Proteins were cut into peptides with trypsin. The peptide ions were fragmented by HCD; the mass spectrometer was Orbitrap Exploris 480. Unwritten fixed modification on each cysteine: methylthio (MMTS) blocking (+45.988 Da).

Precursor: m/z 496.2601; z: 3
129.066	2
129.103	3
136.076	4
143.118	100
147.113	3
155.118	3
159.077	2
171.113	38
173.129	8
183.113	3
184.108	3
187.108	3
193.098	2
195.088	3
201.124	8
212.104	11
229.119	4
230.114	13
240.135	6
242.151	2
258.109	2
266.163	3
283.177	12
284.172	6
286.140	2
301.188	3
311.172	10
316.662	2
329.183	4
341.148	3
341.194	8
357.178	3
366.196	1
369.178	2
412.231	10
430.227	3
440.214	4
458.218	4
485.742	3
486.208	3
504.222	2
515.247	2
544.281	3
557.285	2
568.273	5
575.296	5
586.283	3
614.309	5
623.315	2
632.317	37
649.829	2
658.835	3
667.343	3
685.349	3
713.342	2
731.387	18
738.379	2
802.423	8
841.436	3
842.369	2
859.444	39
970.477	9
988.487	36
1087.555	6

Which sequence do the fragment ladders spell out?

With m/z 496.2601 and charge 3+, the precursor has a neutral mass of 1485.758 Da.

y ladder, starting at 19.018 for water plus a proton, read from the C-terminus:
y1 147.113: +128.095 = K
y2 284.172: +137.059 = H
y3 341.194: +57.022 = G
y4 412.231: +71.037 = A
y5 575.296: +163.065 = Y
y6 632.317: +57.021 = G
y7 731.387: +99.070 = V
y8 802.423: +71.036 = A
y9 859.444: +57.021 = G
y10 988.487: +129.043 = E
y11 1087.555: +99.068 = V
Last y -> MH+ (whole peptide): 399.21 = an unread stretch

We read the b series from the N-terminus, starting from a proton (1.007):
b2 171.113: +170.106 = a gap that may be A + V, or G + L/I (this step gives no order)
b3 242.151: +71.038 = A
b? 685.349: +443.198 = an unread stretch

b 242.151 plus y 1087.555 differs from the neutral mass plus two protons by 158.07 = a gap that may be A + S, or G + T (this step gives no order)

Reading, N- to C-terminus: [170.106 Da]A[158.07 Da]VEGAVGYAGHK (unresolved stretches are given as masses).

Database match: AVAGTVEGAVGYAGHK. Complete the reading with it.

- AV: calculated 170.106, observed 170.106
- GT: calculated 158.069, observed 158.07
Its calculated mass is 1485.758 Da, and the precursor gives 1485.758.

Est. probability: 0.99
Fragment annotation: 143.118 a2+ | 859.444 y9+ | 171.113 b2+ | 632.317 y6+ | 988.487 y10+ | 731.387 y7+ | 230.114 int AGT | 212.104 int AGT-H2O | 412.231 y4+ | 970.477 y10-H2O+ | 341.194 y3+ | 802.423 y8+ | 201.124 int TV | 173.129 int TV-CO | 1087.555 y11+ | 284.172 y2+ | 575.296 y5+ | 614.309 y13-H2O++ | 229.119 int VE | 329.183 int VAGT | 136.076 Imm-Y | 658.835 y14++ | 183.113 int TV-H2O | 485.742 y10-H2O++ | 147.113 y1+ | 430.227 y9++ | 667.343 b8-H2O+ | 685.349 b8+ | 266.163 y2-H2O+ | 129.103 y1-H2O+ | 357.178 int VEGA | 195.088 int GH | 544.281 y11++ | 242.151 b3+ | 649.829 y14-H2O++ | 258.109 int EGA | 129.066 int AG | 316.662 y6++ | 159.077 int GT | 286.140 int VEG | 738.379 b9-H2O+ | 623.315 y13++ | 366.196 y7++